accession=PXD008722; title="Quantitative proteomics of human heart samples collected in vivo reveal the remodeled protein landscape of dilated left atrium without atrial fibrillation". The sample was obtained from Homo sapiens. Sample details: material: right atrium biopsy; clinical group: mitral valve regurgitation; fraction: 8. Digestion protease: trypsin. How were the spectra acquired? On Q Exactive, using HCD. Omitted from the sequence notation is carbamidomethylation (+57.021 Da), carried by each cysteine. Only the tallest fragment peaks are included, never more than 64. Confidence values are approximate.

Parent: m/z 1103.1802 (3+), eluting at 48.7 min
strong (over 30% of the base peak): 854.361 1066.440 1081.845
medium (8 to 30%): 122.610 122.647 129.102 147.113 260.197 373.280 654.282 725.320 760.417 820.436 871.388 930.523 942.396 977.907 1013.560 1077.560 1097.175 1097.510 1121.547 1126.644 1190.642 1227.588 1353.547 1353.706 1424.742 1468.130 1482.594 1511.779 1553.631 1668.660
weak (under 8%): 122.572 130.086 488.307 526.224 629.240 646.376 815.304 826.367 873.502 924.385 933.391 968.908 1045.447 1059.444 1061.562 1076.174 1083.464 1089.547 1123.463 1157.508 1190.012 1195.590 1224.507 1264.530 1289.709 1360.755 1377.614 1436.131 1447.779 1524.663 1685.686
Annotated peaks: 129.102 [y1-H2O]; 130.086 [y1-NH3]; 147.113 [y1]; 260.197 [y2]; 373.280 [y3]; 488.307 [y4]; 526.224 [b4]; 629.240 [int. PDGTEE]; 646.376 [y6]; 654.282 [b5]; 725.320 [b6]; 760.417 [y7]; 820.436 [y15^2]; 826.367 [a7]; 854.361 [b7]; 873.502 [y8]; 930.523 [y9]; 942.396 [b17^2]; 968.908 [b18-H2O^2]; 977.907 [b18^2]; 1013.560 [y10-CH4SO]; 1059.444 [b19^2]; 1066.440 [b9]; 1077.560 [y10]; 1081.845 [prec-CH4SO^3]; 1089.547 [y21-CH4SO^2]; 1097.175 [prec-H2O^3]; 1097.510 [prec-NH3^3]; 1121.547 [y21^2]; 1123.463 [b10]; 1126.644 [y11-CH4SO]; 1190.642 [y11]; 1195.590 [y23-CH4SO^2]; 1224.507 [b11]; 1227.588 [y23^2]; 1289.709 [y12-CH4SO]; 1353.547 [b12]; 1353.706 [y12]; 1424.742 [y13]; 1447.779 [y14-CH4SO]; 1468.130 [b27^2]; 1482.594 [b13]; 1511.779 [y14]; 1524.663 [b28^2]; 1553.631 [b14]; 1668.660 [b15]
Peptide call: (-17.03)-QREEQAEPDGTEEADKSAYLM(+15.99)GLNSADLLK
Reliability: 0.99
Close rivals: none
PTMs: cyclisation to pyroglutamate on the N-terminus and oxidation on M21; Formula: C138H219N37O55S; Error: -0.3 ppm; Matched intensity: 85%; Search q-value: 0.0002; Protein match: Myosin-7 (MYH7, P12883); Location: 368-397; Organism: Homo sapiens; Observed mass: 3306.519 Da; Residues the ladder does not order: Q1-E4, P8-D9, S25-A26